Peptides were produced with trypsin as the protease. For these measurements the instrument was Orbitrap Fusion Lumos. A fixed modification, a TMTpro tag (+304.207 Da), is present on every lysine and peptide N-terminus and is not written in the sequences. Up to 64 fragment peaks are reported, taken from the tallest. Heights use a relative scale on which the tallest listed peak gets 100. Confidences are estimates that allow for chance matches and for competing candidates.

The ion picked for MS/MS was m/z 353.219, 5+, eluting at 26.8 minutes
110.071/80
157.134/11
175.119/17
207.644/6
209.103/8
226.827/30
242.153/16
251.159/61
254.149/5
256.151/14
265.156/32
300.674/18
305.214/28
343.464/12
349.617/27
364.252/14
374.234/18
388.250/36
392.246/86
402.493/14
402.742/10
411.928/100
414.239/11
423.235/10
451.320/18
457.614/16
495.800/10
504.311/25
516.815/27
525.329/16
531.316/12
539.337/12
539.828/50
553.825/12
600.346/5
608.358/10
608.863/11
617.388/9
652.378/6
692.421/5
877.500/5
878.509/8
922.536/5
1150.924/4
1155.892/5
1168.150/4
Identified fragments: 110.071: immonium H, 175.119: y1, 209.103: internal HA, 256.151: b2-H2O++, 265.156: b2++, 300.674: b3++, 305.214: cleaved tag, 349.617: parent-H2O^5, 364.252: a1, 388.250: y7+++, 392.246: b1, 411.928: y8+++, 414.239: b5++, 457.614: y9+++, 516.815: y6-NH3++, 525.329: y6++, 600.346: b3, 617.388: y8++
Interpretation: SHALNATKRR
Match confidence: 0.98
PTMs: only the fixed ones
Formula: C63[13C]14H134N22[15N]4O20
Theoretical neutral mass: 1761.0619 Da
Explained intensity: 58%
Bonds covered: 6 of 9
Measured neutral mass: 1761.059 Da
Order not shown by the fragments: A6-R9